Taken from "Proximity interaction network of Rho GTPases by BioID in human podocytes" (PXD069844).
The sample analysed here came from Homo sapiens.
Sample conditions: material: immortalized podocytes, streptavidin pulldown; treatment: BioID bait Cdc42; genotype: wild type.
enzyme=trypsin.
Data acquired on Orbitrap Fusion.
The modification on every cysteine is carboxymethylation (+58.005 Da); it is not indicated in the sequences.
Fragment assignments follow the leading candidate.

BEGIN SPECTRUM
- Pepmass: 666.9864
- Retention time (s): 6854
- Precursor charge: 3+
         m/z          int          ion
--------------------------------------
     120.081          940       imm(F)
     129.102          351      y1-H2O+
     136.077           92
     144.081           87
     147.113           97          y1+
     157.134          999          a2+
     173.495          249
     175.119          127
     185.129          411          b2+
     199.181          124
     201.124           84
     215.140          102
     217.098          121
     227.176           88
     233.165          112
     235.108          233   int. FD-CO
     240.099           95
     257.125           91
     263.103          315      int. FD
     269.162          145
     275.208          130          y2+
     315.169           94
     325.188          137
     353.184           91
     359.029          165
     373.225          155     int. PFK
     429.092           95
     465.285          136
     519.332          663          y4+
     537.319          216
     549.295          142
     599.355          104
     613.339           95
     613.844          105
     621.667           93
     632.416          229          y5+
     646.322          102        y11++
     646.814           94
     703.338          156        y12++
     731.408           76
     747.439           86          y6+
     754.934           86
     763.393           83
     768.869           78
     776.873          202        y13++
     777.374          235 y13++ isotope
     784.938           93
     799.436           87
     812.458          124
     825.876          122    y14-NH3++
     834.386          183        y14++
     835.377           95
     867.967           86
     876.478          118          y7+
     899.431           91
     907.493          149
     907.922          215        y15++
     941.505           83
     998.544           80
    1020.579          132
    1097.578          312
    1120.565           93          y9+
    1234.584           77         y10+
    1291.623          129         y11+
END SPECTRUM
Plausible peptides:
- ALFDFNGNDEEDLPFKK (almost certain)
Modifications: none
Chemical formula: C91H131N21O30
Calculated monoisotopic mass: 1997.9371 Da
Precursor error: +0.1 ppm
Explained intensity: 57%
Backbone bonds with an ion: 13 of 16
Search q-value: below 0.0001
Protein's organism: Homo sapiens
Stretches of unproven order: A1-L2, D9-E10, P14-F15